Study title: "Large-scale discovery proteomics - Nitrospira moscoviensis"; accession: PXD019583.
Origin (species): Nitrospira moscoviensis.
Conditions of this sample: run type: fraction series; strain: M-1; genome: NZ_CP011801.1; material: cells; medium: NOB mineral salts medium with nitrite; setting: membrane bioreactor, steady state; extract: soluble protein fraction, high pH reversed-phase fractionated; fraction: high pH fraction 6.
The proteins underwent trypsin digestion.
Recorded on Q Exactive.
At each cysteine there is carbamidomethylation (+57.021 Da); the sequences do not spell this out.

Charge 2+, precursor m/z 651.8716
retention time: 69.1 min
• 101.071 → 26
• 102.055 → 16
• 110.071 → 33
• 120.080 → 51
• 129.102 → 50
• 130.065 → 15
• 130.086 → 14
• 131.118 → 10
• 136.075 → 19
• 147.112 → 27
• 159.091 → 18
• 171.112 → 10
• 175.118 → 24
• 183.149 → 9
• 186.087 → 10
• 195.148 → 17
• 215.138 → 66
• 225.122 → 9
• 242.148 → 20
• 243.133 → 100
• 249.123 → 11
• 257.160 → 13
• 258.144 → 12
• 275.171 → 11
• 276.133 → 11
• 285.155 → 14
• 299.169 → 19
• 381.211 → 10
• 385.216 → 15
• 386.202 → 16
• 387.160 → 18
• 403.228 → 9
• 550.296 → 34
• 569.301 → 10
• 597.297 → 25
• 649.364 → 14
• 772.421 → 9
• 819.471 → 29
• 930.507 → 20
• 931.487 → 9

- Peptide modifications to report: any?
  No, there is none to report.

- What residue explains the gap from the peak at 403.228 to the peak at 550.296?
  The residue mass of phenylalanine (F) is 147.068, which matches the gap of 147.068.

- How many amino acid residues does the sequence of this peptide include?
  Peptide length = 11 residues.

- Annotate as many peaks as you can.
  y_1 +K 147.112 | y_2 +Q 275.171 | y_3 +Q 403.228 | y_4 +F 550.296 | y_5 +V 649.364 | y_7 +GL 819.471 | b_2 +LE 243.133 | y_1-H2O 129.102 | y_1-NH3 130.086 | y_2-H2O 257.160 | y_2-NH3 258.144 | y_3-H2O 385.216 | y_3-NH3 386.202 | y_8-NH3 930.507 | b_2-H2O 225.122 | a_2 215.138 | int GL 171.112 | int QG 186.087 | int IQ 242.148 | int FQ 276.133 | int IQG 299.169 | imm(Q) 101.071 | imm(E) 102.055 | imm(F) 120.080

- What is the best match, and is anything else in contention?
  LEIQGLVFQQK
Match confidence: 99%

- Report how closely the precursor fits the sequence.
  Error -4.4 ppm vs. calculated m/z 651.8744.

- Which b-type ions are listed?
  b2.

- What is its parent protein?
  Putative Peptidylprolyl isomerase (NITMOv2_4629, A0A0K2GJ80), residues 293 to 303.